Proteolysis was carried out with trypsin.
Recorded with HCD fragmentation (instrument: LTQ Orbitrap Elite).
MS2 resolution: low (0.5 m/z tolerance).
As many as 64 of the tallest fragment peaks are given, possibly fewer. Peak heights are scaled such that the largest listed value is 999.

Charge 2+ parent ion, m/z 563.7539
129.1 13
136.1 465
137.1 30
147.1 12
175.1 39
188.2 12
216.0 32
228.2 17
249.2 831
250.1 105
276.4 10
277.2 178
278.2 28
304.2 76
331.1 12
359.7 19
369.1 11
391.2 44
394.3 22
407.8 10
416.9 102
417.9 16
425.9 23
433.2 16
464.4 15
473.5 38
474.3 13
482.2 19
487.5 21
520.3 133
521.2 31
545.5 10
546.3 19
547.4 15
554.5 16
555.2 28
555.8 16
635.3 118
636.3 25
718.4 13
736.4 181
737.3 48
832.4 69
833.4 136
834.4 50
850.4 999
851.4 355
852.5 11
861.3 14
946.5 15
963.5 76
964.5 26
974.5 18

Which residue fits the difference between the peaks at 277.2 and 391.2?
The peaks are 114.0 apart, matching asparagine (N) with residue mass 114.0.

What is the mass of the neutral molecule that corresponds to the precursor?
By the relation M = (m/z − 1.00728) × 2, M is 1125.493 Da.

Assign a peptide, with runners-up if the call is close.
YINTDSEER (confidence 99%)

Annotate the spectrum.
{"175.1": "y(1)", "304.2": "y(2)", "433.2": "y(3)", "520.3": "y(4)", "635.3": "y(5)", "736.4": "y(6)", "850.4": "y(7)", "425.9": "y(7) 2+", "963.5": "y(8)", "277.2": "b(2)", "391.2": "b(3)", "832.4": "y(7)-H2O", "833.4": "y(7)-NH3", "416.9": "y(7)-H2O 2+", "249.2": "a(2)", "521.2": "y(4) isotope", "636.3": "y(5) isotope", "737.3": "y(6) isotope", "834.4": "y(7)-NH3 isotope", "851.4": "y(7) isotope", "964.5": "y(8) isotope"}

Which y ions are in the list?
y1, y2, y3, y4, y5, y6, y7 and y8.

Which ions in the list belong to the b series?
b2 and b3.

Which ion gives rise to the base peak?
m/z 850.4 is y(7): the last 7 residues (NTDSEER), charge 1+.

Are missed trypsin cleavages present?
The peptide contains none.